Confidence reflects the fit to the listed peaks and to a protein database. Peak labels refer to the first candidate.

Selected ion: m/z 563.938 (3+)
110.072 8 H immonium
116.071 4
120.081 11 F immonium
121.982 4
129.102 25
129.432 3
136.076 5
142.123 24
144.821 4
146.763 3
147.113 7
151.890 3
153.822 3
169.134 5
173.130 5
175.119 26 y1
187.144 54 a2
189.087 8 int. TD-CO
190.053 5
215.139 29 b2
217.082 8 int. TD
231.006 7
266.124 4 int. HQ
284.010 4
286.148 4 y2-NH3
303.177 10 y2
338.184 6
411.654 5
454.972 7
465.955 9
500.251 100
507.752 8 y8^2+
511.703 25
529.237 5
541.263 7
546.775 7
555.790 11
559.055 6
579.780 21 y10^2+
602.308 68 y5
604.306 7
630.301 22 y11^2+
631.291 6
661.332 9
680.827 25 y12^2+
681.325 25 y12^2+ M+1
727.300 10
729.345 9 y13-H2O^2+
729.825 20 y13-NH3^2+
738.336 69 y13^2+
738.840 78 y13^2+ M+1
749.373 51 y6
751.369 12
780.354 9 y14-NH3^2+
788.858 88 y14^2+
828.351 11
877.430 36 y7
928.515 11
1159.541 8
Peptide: ITDTTGSHQFPAMQR
Confidence in the match: very high
Modified residues: none
Chemical formula: C71H112N22O24S
Theoretical neutral mass: 1688.7941 Da
Share of listed intensity explained: 65%
Neutral mass: 1688.792 Da
Order taken from the database: G6-S7, P11-M13

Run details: Sample source (organism): Homo sapiens. MS2 fragmentation method: HCD.